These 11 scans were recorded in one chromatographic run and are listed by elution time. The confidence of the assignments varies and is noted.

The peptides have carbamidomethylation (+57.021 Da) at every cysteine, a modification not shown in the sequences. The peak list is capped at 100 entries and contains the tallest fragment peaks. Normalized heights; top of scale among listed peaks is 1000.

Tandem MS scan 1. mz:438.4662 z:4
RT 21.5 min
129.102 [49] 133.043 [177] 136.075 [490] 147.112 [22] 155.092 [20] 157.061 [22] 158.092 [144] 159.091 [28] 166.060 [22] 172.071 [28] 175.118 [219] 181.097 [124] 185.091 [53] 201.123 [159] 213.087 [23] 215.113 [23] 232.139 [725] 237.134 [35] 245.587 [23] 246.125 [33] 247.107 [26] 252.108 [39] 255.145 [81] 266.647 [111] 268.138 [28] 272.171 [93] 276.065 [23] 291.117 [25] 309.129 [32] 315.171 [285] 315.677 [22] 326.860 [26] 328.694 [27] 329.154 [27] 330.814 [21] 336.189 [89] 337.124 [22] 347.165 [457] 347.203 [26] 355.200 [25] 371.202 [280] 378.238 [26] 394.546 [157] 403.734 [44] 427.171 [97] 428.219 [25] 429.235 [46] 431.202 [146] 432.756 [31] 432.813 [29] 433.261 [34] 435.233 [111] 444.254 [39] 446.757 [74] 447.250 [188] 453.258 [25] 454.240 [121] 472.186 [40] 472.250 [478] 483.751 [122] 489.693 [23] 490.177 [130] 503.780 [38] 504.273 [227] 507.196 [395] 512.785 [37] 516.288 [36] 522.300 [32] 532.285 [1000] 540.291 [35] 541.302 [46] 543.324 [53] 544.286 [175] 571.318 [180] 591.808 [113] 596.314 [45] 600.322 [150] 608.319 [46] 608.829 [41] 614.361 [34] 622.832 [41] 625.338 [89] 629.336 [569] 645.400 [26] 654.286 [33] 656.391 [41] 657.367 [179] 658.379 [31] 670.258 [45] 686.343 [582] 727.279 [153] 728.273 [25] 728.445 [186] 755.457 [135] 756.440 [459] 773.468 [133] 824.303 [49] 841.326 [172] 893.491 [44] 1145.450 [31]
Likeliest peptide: QYRLIVHNGYCDGR
Probability: 99%
Peak assignments: 133.043 (imm C(cam)), 136.075 (imm Y), 158.092 (y1-NH3+), 172.071 (internal-NG), 175.118 (y1+), 215.113 (y2-NH3+), 232.139 (y2+), 237.134 (internal-VH), 245.587 (y4-NH3++), 252.108 (internal-HN), 276.065 (internal-CD), 309.129 (internal-HNG), 328.694 (b5-H2O++), 329.154 (y3-H2O+), 347.165 (y3+), 431.202 (b3-NH3+), 446.757 (b7-H2O++), 447.250 (b7-NH3++), 489.693 (y8++), 503.780 (b8-H2O++), 504.273 (b8-NH3++), 507.196 (y4+), 512.785 (b8++), 532.285 (b9-H2O++), 541.302 (b9++), 544.286 (b4-NH3+), 622.832 (b10++), 656.391 (b5-H2O+), 657.367 (b5-NH3+), 670.258 (y5+), 727.279 (y6+), 755.457 (b6-H2O+), 756.440 (b6-NH3+), 773.468 (b6+), 824.303 (y7-NH3+), 841.326 (y7+), 893.491 (b7-NH3+)

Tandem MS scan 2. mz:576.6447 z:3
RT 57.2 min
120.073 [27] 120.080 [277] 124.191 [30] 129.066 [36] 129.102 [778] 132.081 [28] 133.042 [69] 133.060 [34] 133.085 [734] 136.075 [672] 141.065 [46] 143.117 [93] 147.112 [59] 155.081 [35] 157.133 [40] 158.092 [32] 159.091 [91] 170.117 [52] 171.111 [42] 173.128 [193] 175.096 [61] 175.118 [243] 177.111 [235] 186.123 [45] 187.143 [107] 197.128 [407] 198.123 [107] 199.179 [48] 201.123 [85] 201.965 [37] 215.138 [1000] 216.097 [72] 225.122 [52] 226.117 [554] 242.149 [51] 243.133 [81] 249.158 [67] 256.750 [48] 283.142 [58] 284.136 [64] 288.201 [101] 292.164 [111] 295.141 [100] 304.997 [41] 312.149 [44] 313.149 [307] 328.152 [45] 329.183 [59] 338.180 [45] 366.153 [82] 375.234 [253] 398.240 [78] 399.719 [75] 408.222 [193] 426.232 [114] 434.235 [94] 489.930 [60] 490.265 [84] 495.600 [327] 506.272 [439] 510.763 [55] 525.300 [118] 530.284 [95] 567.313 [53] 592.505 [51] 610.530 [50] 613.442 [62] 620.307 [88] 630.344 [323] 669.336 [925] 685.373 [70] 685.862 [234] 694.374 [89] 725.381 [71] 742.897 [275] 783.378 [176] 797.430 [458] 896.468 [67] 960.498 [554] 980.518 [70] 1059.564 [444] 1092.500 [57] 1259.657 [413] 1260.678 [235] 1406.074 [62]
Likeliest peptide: ELPQSIVYKYMSIR selected as M+1
Probability: 90%
Peak assignments: 136.075 (imm Y), 158.092 (y1-NH3+), 173.128 (internal-SI-CO), 175.118 (y1+), 198.123 (internal-PQ-CO), 201.123 (internal-SI), 215.138 (a2+), 216.097 (internal-QS), 225.122 (b2-H2O+), 226.117 (internal-PQ), 243.133 (b2+), 288.201 (y2+), 292.164 (internal-YK), 295.141 (internal-PQS-H2O), 313.149 (internal-PQS), 329.183 (internal-QSI), 375.234 (y3+), 426.232 (internal-LPQS), 495.600 (y12+++), 506.272 (y4+), 525.300 (internal-PQSIV), 530.284 (y8++), 630.344 (y10++), 669.336 (y5+), 685.373 (y11-H2O++), 685.862 (y11-NH3++), 694.374 (y11++), 742.897 (y12++), 797.430 (y6+), 960.498 (y7+), 1059.564 (y8+)

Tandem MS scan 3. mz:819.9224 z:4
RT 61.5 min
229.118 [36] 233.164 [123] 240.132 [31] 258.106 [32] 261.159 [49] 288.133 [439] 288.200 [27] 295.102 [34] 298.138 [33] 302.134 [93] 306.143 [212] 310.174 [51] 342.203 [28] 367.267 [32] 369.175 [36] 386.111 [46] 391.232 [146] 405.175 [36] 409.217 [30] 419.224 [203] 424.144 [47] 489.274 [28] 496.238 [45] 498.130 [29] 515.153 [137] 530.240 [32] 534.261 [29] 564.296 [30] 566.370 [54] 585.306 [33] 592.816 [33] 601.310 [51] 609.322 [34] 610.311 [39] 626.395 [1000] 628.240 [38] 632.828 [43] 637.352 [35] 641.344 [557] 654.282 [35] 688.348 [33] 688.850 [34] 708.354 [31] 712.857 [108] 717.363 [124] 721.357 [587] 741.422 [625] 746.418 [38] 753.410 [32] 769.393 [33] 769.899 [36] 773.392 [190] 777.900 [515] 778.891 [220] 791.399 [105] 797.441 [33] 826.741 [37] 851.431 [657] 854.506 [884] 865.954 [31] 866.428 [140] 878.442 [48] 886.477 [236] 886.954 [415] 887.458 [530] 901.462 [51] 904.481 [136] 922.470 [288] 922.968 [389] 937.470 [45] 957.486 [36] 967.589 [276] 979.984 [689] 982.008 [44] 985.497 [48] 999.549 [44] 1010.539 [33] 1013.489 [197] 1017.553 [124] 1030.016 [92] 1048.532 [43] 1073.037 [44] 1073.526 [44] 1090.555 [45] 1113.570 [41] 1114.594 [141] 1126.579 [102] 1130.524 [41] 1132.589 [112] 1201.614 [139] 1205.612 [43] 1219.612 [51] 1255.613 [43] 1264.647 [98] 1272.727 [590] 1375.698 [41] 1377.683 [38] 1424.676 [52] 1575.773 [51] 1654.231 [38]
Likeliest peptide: EVGTPHGIILDSVDAAFICPGSSRLHIMAGR
Probability: 99%
Peak assignments: 229.118 (b2+), 233.164 (internal-FI-CO), 258.106 (internal-DAA), 261.159 (internal-FI), 302.134 (internal-DSV), 342.203 (internal-ILD), 369.175 (b4-H2O+), 405.175 (internal-DAAF), 564.296 (y10++), 592.816 (y11++), 601.310 (b12-H2O++), 610.311 (b12++), 632.828 (y12-NH3++), 641.344 (y12++), 708.354 (b14-H2O++), 712.857 (y13-NH3++), 717.363 (b14++), 721.357 (y13++), 769.393 (y14-NH3++), 769.899 (y14-NH3++ M+1), 773.392 (b8-H2O+), 777.900 (y14++), 791.399 (b8+), 797.441 (y7+), 851.431 (y15++), 878.442 (y16-NH3++), 886.477 (b9-H2O+), 886.954 (y16++), 887.458 (y16++ M+1), 904.481 (b9+), 922.470 (y17++), 922.968 (y17++ M+1), 979.984 (y18++), 999.549 (b10-H2O+), 1017.553 (b10+), 1073.037 (y20++), 1114.594 (b11-H2O+), 1132.589 (b11+), 1201.614 (b12-H2O+), 1219.612 (b12+), 1264.647 (y12-NH3+), 1424.676 (y13-NH3+), 1575.773 (b16+)

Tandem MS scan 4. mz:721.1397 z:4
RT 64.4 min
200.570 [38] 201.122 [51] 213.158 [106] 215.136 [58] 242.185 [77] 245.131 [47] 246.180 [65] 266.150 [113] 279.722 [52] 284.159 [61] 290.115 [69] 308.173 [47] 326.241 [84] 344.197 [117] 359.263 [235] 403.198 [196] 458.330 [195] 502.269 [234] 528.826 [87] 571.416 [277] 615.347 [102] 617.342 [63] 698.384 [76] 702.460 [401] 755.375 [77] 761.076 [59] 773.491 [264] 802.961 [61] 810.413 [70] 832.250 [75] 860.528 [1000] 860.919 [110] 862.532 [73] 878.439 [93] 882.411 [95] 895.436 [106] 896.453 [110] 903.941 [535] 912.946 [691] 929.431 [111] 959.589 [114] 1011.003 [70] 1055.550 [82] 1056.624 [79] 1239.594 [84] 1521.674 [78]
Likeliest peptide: IKSGNENGEFYLRQTSPVSAMLVLVK selected as M+1
Probability: 90%
Peak assignments: 213.158 (internal-LV), 242.185 (b2+), 245.131 (internal-ML), 246.180 (y2+), 266.150 (internal-SPV-H2O), 284.159 (internal-SPV), 290.115 (internal-SAM), 326.241 (internal-LVL), 344.197 (internal-MLV), 359.263 (y3+), 403.198 (internal-SAML), 458.330 (y4+), 528.826 (y10++), 571.416 (y5+), 702.460 (y6+), 773.491 (y7+), 860.528 (y8+), 860.919 (b15-NH3++), 903.941 (b16-H2O++), 912.946 (b16++), 929.431 (b9+), 959.589 (y9+), 1011.003 (b18++)

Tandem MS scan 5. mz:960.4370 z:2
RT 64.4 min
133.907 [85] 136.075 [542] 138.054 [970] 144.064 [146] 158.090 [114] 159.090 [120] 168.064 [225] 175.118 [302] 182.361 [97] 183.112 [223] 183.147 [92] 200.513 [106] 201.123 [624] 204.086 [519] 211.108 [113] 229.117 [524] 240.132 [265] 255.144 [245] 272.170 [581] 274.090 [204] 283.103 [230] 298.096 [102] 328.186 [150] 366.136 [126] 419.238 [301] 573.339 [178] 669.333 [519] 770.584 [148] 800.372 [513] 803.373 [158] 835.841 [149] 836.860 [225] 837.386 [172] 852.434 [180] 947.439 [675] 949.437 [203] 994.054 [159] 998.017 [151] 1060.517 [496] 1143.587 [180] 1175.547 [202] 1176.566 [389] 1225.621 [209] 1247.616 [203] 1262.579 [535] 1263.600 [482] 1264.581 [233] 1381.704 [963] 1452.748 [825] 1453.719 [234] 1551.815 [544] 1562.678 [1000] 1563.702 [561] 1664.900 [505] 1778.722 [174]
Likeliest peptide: EVQGNESDLFMSYFPR selected as M+1
Probability: 90%
Peak assignments: 136.075 (imm Y), 158.090 (y1-NH3+), 175.118 (y1+), 201.123 (a2+), 211.108 (b2-H2O+), 229.117 (b2+), 255.144 (y2-NH3+), 272.170 (y2+), 419.238 (y3+), 669.333 (y5+), 800.372 (y6+), 836.860 (y14-H2O++), 947.439 (y7+), 1060.517 (y8+), 1175.547 (y9+), 1262.579 (y10+), 1562.678 (y13+)
Likely interfering peptide: KQIVAGVNYFLDVELGR, 2+, precursor 961.03. Ions: 1225.621 (y10+), 1381.704 (y12+), 1452.748 (y13+), 1551.815 (y14+), 1664.900 (y15+)

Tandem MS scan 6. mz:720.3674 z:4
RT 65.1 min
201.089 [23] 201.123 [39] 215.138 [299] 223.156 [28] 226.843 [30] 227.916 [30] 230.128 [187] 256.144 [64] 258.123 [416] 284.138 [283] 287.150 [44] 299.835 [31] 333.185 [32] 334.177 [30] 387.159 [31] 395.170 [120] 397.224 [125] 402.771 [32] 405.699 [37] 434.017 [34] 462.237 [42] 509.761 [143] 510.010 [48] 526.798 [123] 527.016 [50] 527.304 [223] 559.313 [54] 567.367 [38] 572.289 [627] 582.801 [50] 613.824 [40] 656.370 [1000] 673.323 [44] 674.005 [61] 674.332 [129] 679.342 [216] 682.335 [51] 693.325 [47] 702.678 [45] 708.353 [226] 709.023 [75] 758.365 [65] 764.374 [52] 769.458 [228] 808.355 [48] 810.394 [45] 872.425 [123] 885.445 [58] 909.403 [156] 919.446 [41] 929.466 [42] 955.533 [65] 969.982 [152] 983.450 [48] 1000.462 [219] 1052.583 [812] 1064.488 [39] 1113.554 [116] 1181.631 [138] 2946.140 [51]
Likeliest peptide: [+43.0058]-DVQRTLSPGNQLYHLIQNWPHYR
Probability: 90%
Peak assignments: 462.237 (b8-NH3++), 572.289 (y4+), 613.824 (y9++), 673.323 (internal-PGNQLY), 679.342 (y16+++), 708.353 (y17+++), 758.365 (y5+), 872.425 (y6+), 969.982 (y15++), 983.450 (y7-NH3+), 1000.462 (y7+), 1113.554 (y8+)

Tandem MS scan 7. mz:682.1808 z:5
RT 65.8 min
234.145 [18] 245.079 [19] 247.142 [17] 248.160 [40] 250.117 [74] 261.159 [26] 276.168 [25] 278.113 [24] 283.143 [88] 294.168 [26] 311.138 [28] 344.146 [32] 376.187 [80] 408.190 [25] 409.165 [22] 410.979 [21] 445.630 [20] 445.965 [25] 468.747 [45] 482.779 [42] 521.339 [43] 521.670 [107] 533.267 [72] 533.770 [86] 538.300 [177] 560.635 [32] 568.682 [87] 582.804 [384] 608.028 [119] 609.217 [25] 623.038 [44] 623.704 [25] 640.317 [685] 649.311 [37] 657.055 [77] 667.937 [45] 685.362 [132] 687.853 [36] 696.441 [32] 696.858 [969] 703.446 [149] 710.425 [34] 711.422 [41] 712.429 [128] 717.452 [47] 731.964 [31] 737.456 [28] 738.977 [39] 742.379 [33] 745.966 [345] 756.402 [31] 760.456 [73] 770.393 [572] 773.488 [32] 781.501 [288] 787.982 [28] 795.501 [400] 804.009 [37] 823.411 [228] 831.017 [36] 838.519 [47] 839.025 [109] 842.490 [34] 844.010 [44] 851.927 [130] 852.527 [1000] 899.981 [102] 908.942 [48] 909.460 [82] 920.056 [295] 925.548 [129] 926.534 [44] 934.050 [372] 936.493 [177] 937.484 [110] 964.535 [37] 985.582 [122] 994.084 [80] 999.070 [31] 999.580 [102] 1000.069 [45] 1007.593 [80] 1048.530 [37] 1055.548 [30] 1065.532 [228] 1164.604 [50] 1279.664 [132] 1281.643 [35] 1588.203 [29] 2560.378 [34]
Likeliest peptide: ALQVVRARKQIVAGVNYFLDVELGRTTCTK selected as M+1
Probability: 90%
Peak assignments: 248.160 (y2+), 250.117 (internal-NY-CO), 261.159 (internal-FL), 278.113 (internal-NY), 283.143 (internal-YF-CO), 311.138 (internal-YF), 344.146 (internal-DVE), 376.187 (internal-FLD), 408.190 (y3+), 468.747 (y8++), 533.267 (y9++), 533.770 (y9++ M+1), 568.682 (b16+++), 582.804 (y10++), 623.038 (b17+++), 640.317 (y11++), 687.853 (y12-H2O++), 696.858 (y12++), 717.452 (b13++), 737.456 (b14-NH3++), 745.966 (b14++), 770.393 (y13++), 795.501 (b15++), 823.411 (y7+), 844.010 (b16-NH3++), 851.927 (y14++), 852.527 (b16++), 908.942 (y15++), 925.548 (b17-NH3++), 934.050 (b17++), 936.493 (y8+), 999.070 (b18-NH3++), 999.580 (b18-NH3++ M+1), 1007.593 (b18++), 1065.532 (y9+), 1164.604 (y10+)

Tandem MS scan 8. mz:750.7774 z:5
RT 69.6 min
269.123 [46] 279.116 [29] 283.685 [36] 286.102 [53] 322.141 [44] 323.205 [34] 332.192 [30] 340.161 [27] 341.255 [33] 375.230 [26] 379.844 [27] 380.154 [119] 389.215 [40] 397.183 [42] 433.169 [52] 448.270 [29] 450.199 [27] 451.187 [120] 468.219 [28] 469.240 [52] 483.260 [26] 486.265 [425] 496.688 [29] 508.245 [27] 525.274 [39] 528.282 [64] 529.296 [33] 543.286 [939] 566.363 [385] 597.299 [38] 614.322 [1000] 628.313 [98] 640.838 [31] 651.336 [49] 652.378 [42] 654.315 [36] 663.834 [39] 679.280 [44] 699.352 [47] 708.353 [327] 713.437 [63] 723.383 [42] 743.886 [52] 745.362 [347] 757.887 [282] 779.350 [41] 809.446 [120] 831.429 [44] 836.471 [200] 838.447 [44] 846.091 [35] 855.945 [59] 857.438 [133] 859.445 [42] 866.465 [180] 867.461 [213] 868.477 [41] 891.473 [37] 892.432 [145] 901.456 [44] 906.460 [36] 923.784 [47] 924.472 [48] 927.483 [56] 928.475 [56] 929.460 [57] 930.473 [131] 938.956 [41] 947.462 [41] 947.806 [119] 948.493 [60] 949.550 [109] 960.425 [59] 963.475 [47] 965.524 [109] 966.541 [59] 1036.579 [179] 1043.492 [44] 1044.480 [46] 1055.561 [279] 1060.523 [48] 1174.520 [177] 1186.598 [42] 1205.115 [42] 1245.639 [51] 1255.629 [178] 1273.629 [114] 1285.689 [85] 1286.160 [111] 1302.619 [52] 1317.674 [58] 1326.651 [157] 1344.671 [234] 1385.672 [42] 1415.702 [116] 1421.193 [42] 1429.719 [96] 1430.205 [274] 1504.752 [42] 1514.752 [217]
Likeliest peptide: SFSEVELHNMKLVPVVNNRLFDMSAFMAGPGNAK
Probability: 99%
Peak assignments: 269.123 (internal-PGN), 279.116 (internal-FM), 322.141 (b3+), 332.192 (y3+), 340.161 (internal-PGNA), 341.255 (internal-KLV), 389.215 (y4+), 433.169 (b4-H2O+), 451.187 (b4+), 469.240 (y5-NH3+), 486.265 (y5+), 543.286 (y6+), 597.299 (y7-NH3+), 614.322 (y7+), 679.280 (b6+), 699.352 (b12-H2O++), 708.353 (b12++), 745.362 (y8+), 757.887 (b13++), 855.945 (b15++), 859.445 (y24+++), 892.432 (y9+), 963.475 (y10+), 1043.492 (b9+), 1174.520 (b10+), 1302.619 (b11+), 1385.672 (b24-NH3++), 1415.702 (b12+), 1421.193 (b25-NH3++), 1429.719 (b25++), 1514.752 (b13+)

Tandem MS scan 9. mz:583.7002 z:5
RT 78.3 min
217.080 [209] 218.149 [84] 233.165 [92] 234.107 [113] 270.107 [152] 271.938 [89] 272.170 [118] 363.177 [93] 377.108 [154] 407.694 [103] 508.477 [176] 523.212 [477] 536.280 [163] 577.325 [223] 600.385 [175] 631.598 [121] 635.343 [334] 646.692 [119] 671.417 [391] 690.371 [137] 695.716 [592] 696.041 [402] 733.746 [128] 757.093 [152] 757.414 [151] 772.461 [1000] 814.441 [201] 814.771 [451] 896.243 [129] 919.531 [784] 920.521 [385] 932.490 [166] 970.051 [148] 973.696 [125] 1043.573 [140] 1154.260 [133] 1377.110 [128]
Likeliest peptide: TDCPGDALFDLLRTWPHFTATVKPR
Probability: 99%
Peak assignments: 217.080 (b2+), 270.107 (internal-PGD), 272.170 (y2+), 377.108 (b3+), 508.477 (y22^5), 577.325 (y10++), 600.385 (y5+), 646.692 (y16+++), 671.417 (y6+), 695.716 (y17+++), 757.093 (y19+++), 772.461 (y7+), 814.441 (y21+++), 814.771 (y21+++ M+1), 919.531 (y8+)

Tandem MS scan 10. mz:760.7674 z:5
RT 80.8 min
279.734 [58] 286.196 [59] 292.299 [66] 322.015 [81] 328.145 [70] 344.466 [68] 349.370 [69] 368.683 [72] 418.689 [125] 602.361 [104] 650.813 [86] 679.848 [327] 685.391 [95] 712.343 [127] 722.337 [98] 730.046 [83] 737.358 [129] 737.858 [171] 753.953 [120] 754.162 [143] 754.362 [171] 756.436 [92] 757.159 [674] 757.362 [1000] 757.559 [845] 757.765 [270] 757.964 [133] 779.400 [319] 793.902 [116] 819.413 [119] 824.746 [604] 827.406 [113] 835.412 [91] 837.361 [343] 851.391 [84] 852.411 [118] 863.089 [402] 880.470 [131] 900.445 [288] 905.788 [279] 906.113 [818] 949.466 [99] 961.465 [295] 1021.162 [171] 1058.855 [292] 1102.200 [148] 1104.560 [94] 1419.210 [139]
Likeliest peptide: QQTHMLDVMQDHFSRASSIIDELFQDRFFTR selected as M+1
Probability: 75%
Not ruled out: QQ[+0.9840]THMLDVMQDHFSRASSIIDELFQDRFFTR [5%]; something else [20%]
Either deamidation, or the instrument picked a heavier isotope.
Peak assignments (first sequence): 418.689 (b7-H2O++), 679.848 (y10++), 722.337 (b6-NH3+), 730.046 (y18+++), 737.358 (y11++), 737.858 (y11++ M+1), 757.159 (p-NH3^5), 757.362 (p-NH3^5 M+1), 757.559 (p-NH3^5 M+2), 757.765 (p-NH3^5 M+3), 793.902 (y12++), 824.746 (y20+++), 837.361 (b7-NH3+), 863.089 (y21+++), 905.788 (y22+++), 949.466 (y23+++), 1102.200 (y27+++)

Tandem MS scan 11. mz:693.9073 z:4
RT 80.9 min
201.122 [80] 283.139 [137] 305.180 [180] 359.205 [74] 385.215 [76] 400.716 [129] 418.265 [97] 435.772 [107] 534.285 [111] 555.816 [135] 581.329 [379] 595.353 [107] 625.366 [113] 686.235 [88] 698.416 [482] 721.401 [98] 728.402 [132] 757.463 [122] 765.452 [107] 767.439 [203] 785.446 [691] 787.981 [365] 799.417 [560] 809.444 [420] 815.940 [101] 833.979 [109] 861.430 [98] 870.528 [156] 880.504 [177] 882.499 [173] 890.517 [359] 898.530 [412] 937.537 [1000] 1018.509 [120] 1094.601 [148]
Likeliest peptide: ISRLLDSLPSDTRLVLLNAIYLSAK selected as M+1
Probability: 90%
Peak assignments: 201.122 (b2+), 305.180 (y3+), 418.265 (y4+), 581.329 (y5+), 625.366 (y17+++), 698.416 (b6+), 765.452 (y7+), 767.439 (b7-H2O+), 785.446 (b7+), 787.981 (y14++), 833.979 (b15++), 880.504 (y16-NH3++), 890.517 (b16++), 898.530 (b8+), 937.537 (y17++)

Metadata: Sample: Homo sapiens. Urine samples processed on a 96-well MStern blot plate were analysed by proteomics to discover urinary biomarkers of ovarian cyst. Recorded for this sample: material: urine; method: MStern blot, Q Exactive, 75 min gradient, DDA. The peptides come from proteins digested with trypsin. The spectra were recorded with HCD fragmentation.